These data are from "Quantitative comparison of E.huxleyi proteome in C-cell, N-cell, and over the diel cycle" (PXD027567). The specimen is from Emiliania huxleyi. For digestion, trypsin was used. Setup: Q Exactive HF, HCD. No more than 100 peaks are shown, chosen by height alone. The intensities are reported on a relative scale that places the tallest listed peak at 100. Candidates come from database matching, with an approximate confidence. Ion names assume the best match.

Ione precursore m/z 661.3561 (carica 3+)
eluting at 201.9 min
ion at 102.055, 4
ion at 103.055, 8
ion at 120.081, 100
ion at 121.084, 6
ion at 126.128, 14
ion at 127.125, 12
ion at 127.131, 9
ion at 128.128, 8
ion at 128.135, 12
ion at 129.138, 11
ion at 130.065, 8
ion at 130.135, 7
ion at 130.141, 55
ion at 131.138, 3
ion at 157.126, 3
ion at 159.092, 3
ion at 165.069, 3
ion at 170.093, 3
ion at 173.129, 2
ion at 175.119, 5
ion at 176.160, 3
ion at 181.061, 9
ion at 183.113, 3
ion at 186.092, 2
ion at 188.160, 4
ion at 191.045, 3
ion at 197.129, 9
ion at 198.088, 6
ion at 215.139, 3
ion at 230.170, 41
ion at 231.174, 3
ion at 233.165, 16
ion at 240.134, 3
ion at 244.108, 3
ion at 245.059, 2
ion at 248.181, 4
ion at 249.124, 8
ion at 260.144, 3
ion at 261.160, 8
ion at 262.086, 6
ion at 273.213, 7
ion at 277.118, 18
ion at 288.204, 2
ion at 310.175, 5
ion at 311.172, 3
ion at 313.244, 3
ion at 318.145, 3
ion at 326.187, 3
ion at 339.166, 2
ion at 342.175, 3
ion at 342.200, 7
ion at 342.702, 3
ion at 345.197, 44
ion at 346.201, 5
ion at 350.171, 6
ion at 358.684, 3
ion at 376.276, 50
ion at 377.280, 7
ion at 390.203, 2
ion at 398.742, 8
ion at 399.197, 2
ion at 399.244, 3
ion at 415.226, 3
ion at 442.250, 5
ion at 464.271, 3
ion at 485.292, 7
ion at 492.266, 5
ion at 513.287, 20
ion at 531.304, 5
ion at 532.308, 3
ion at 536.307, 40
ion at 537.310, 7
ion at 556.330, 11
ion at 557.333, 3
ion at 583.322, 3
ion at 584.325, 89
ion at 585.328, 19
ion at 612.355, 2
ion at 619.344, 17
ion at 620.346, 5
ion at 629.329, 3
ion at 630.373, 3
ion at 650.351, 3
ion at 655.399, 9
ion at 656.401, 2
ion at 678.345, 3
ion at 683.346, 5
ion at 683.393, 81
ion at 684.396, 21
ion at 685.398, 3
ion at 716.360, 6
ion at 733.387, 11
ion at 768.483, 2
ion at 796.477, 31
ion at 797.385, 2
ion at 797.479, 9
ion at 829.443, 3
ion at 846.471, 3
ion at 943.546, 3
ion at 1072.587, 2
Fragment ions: imm. F (120.081), b4 (584.325), b5 (683.393), reporter ion (130.141), y1 (376.276), b1 (345.197), tag ion (230.170), y2 (536.307), b6 (796.477), b5 iso1 (684.396), b3 (513.287), b4 iso1 (585.328), internal-FE (277.118), y3-CH4SO (619.344), internal-LF-CO (233.165), reporter ion (126.128), reporter ion (127.125), reporter ion (128.135), reporter ion (129.138), y4-CH4SO (733.387), a4 (556.330), b6 iso1 (797.479), a5 (655.399), reporter ion (127.131), internal-LF (261.160), reporter ion (128.128), internal-FE-CO (249.124), reporter ion (130.135), y2 iso1 (537.310), y1 iso1 (377.280), a3 (485.292), internal-NM(ox) (262.086), imm. F iso1 (121.084), y3-CH4SO++ (310.175), b1 iso1 (346.201), y3-CH4SO iso1 (620.346), y3 (683.346), b2 (442.250), imm. E (102.055), tag ion iso1 (231.174), reporter ion (131.138), y3++ (342.175), b5 iso2 (685.398), a4 iso1 (557.333), y5-CH4SO (846.471), internal-PAA (240.134), b7 (943.546), y2-NH3++ (260.144), y4 (797.385), b8 (1072.587), internal-LFE (390.203), a6 (768.483), a5 iso1 (656.401), y4++ (399.197)
Proposed sequence: (tmt)-DPAAVLFEINM(ox)C(cam)K(tmt), 0.99
Mass error: +2.3 ppm
Explained intensity: 82%
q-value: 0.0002
Source protein: Multifunctional fusion protein (rbcS, Q4G3F3)
Protein positions: 60-72
Taxon: Emiliania huxleyi
Neutral mass: 1981.046 Da
Order not fixed by the main ion series: none